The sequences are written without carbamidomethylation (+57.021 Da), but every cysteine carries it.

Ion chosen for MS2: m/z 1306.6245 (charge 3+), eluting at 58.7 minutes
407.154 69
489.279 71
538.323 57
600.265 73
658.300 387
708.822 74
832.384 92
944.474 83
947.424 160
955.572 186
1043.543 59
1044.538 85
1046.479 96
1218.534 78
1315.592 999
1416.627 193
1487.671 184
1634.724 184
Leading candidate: QYDPVVDLVQAVTADNYFGSTFATPGDVDNNDNSLR, probability 90%
Theoretical neutral mass: 3916.8028 Da
Precursor mass error: +12.5 ppm
Share of listed intensity explained: 83%
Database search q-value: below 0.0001
Measured neutral mass: 3916.852 Da
Identified fragments:
489.279  y4
832.384  y7 +NND
947.424  y8 +D
1046.479  y9 +V
1218.534  y11 +GD
1315.592  y12 +P
658.300  y12^2+
1416.627  y13 +T
708.822  y13^2+
1487.671  y14 +A
1634.724  y15 +F
407.154  b3 +QYD

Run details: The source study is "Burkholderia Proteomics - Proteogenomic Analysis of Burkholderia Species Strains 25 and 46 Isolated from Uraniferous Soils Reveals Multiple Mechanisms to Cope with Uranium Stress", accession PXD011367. Sample organism: Burkholderia sp. H5.7(2011). The sample: strain: SRS-46; genome: SAMN08567954; material: cells; treatment: untreated (no uranium); dose: 0 µM uranium; time: 1 day; medium: 4 M medium with 0.04% yeast extract. Peptides were generated by digestion with trypsin. Run on Q Exactive.